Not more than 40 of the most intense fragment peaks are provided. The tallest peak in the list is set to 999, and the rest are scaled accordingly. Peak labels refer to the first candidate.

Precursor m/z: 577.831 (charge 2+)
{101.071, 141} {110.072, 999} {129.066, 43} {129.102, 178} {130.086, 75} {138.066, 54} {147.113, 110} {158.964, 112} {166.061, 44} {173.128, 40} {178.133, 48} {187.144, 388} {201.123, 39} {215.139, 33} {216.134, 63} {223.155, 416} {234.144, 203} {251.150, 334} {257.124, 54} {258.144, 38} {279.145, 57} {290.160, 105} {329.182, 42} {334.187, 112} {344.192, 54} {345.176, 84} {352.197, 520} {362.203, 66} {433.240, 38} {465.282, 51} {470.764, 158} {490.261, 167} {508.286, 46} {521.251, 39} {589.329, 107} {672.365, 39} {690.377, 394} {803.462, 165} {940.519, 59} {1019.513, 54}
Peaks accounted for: 147.11 is y1 +K; 234.14 is y2 +S; 362.20 is y3 +Q; 433.24 is y4 +A; 490.26 is y5 +G; 589.33 is y6 +V; 690.38 is y7 +T; 803.46 is y8 +I; 940.52 is y9 +H; 470.76 is y9++; 215.14 is b2 +TI; 352.20 is b3 +H; 465.28 is b4 +I; 129.10 is y1-H2O; 130.09 is y1-NH3; 216.13 is y2-H2O; 344.19 is y3-H2O; 345.18 is y3-NH3; 672.37 is y7-H2O; 334.19 is b3-H2O; 187.14 is a2; 129.07 is int(GA); 173.13 is int(TV-CO); 201.12 is int(TV); 223.16 is int(IH-CO); 251.15 is int(IH); 257.12 is int(GAQ); 258.14 is int(TVG); 329.18 is int(TVGA); 101.07 is imm Q; 110.07 is imm H
Proposed sequence: TIHITVGAQSK (prob. 99%)
Mods: none; Monoisotopic mass: 1153.6455 Da; Explained intensity: 90%; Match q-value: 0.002; Protein: Inter-alpha-trypsin inhibitor heavy chain H1 (Itih1, Q61702); Organism: Mus musculus; Precursor neutral mass: 1153.647 Da; Specificity: one end was not made by the enzyme; Stretches of unproven order: T1-I2

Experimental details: Species of origin: Mus musculus. The sample: strain: CD1; material: plasma; extract: heparin-bound fraction; health: normal pancreas. Cleavage enzyme: trypsin. Instrument | Q Exactive.